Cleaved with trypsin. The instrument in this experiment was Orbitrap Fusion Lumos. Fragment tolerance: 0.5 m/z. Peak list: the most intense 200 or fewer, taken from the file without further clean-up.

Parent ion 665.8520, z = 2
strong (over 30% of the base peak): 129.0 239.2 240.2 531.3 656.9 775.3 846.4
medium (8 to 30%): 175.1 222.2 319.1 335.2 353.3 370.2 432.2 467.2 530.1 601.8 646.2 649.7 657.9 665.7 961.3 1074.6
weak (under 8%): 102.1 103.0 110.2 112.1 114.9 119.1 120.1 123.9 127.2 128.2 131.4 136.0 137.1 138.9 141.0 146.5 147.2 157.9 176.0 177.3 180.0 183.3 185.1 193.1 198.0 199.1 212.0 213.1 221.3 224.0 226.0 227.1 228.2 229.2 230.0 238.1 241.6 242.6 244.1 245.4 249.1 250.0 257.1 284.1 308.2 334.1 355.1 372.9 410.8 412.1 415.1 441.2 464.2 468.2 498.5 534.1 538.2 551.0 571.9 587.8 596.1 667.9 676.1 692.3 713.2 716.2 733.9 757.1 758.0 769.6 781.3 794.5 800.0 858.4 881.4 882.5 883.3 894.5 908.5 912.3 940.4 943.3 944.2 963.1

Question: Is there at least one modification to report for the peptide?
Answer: None to report.

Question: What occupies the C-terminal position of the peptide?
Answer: R, arginine.

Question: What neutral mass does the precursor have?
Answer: A neutral mass of 1329.689 Da follows from (m/z − 1.00728) × 2.

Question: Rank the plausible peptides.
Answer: QKLDAEDVIGSR, secure, 99%

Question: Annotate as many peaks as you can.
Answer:
- p-H2O++, 656.9
- y_8, 846.4
- b_2-H2O, 239.2
- y_5, 531.3
- y_7, 775.3
- b_3, 370.2
- y_3, 319.1
- y_6, 646.2
- y_4, 432.2
- b_4-H2O, 467.2
- y_11++, 601.8
- b_3-NH3, 353.3
- y_9, 961.3
- y_1, 175.1
- y_10, 1074.6
- b_2, 257.1
- b_8-H2O, 881.4
- b_8-H2O iso1, 882.5

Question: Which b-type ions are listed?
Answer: b2 and b3.

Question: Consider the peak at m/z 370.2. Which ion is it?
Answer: At m/z 370.2: b_3, corresponding to the first 3 residues (QKL), charge 1+.

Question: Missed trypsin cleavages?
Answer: Missed cleavages: 1; C-terminal to K2.

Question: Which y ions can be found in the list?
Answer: y1, y3, y4, y5, y6, y7, y8, y9, y10 and y11.